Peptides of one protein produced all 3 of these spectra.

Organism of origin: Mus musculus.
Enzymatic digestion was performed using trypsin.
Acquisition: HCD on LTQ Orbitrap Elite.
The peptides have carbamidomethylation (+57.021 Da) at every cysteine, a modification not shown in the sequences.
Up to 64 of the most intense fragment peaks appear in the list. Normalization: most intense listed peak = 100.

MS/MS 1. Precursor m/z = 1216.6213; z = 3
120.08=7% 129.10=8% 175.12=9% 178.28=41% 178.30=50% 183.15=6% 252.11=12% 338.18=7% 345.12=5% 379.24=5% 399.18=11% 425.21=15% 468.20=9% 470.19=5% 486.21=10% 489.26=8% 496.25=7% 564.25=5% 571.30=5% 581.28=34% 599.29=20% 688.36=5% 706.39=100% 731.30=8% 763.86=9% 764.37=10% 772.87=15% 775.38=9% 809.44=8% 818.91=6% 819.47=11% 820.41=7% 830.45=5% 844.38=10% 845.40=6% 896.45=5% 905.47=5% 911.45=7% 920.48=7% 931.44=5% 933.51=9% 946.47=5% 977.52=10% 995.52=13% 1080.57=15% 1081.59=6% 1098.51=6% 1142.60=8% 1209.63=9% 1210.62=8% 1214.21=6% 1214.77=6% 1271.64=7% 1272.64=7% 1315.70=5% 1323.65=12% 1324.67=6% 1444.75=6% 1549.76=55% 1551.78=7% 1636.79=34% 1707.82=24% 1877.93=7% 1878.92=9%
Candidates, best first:
- NHFSIPISVFEGDTLLGIASPENEFNIPLASYR: 0.99
Peak identities:
Imm-F 120.08
y1 175.12
b2 252.11
y2 338.18
b3 399.18
y3 425.21
b4-H2O 468.20
internal-PENE 470.19
b4 486.21
b9-H2O^2 489.26
y4 496.25
a5 571.30
b5-H2O 581.28
b5 599.29
y6 706.39
internal-PENEFN 731.30
b14-H2O^2 763.86
b14-NH3^2 764.37
b14^2 772.87
y13^2 775.38
b7 809.44
y14^2 818.91
y7 819.47
b15-H2O^2 820.41
y15-H2O^2 845.40
b8 896.45
b17-H2O^2 905.47
y8 933.51
b9-H2O 977.52
b9 995.52
y9 1080.57
b10 1142.60
y10 1209.63
prec-H2O^3 1210.62
b11 1271.64
b11 iso1 1272.64
y11 1323.65
y13 1549.76
y14 1636.79
y15 1707.82
y17 1877.93
y17 iso1 1878.92

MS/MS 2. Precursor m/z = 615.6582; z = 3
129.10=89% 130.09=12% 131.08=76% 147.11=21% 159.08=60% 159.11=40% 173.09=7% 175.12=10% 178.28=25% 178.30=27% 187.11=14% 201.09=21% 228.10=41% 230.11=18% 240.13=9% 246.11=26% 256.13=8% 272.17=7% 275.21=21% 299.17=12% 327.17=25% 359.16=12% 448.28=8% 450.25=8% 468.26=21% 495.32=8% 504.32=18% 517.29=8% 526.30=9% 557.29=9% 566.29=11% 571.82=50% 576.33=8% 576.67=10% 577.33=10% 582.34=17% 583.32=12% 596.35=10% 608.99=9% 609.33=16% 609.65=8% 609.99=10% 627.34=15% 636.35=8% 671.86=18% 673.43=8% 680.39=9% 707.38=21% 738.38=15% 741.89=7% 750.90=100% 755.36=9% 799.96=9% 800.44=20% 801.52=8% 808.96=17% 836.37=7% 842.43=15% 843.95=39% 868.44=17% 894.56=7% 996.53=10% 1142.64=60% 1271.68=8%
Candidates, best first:
- SASVSAAEPEDKGDIIKK: 0.99
Peak identities:
y1-H2O 129.10
y1-NH3 130.09
a2 131.08
y1 147.11
b2 159.08
internal-SV-CO 159.11
internal-AE-CO 173.09
internal-SV 187.11
internal-AE 201.09
b3-H2O 228.10
internal-SAA 230.11
b3 246.11
y2 275.21
b4-H2O 327.17
internal-SAAE 359.16
y10^2 571.82
prec-H2O^3 609.65
y11-H2O^2 627.34
y12^2 671.86
y6 673.43
y13^2 707.38
y14-H2O^2 741.89
y14^2 750.90
y15^2 800.44
y7 801.52
y16^2 843.95
y10 1142.64
y11 1271.68

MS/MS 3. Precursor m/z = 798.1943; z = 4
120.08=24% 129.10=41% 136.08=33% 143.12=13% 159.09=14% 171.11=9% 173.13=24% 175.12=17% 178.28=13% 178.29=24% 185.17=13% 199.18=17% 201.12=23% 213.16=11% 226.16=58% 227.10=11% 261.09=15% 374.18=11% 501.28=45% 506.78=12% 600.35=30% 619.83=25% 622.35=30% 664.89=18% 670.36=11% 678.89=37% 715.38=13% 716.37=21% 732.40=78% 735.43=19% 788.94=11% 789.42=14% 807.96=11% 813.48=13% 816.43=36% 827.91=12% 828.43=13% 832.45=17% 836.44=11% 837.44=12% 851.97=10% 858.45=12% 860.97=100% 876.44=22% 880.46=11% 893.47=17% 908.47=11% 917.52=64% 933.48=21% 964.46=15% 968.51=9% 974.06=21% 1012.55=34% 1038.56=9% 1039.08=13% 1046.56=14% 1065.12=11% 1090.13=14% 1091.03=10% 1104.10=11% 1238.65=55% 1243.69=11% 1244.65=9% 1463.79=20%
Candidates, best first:
- ISDKKLQGIMELLGSIPKPEPVTDVSAPAR: 0.99
Peak identities:
internal-GI-CO 143.12
internal-GI 171.11
a2 173.13
y1 175.12
b2 201.12
internal-PK 226.16
internal-PE 227.10
internal-ME 261.09
internal-IME 374.18
y5 501.28
y10^2 506.78
y6 600.35
y12^2 619.83
b11^2 622.35
b12-NH3^2 670.36
b12^2 678.89
y7 715.38
y14^2 732.40
b13^2 735.43
y15^2 788.94
b7 813.48
y8 816.43
y16^2 832.45
y17-H2O^2 851.97
y17^2 860.97
y18^2 917.52
y19^2 974.06
y10 1012.55
y20^2 1038.56
y21^2 1104.10
y12 1238.65
b11 1243.69
y14 1463.79

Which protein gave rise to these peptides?
Intermembrane lipid transfer protein VPS13A (Vps13a, Q5H8C4).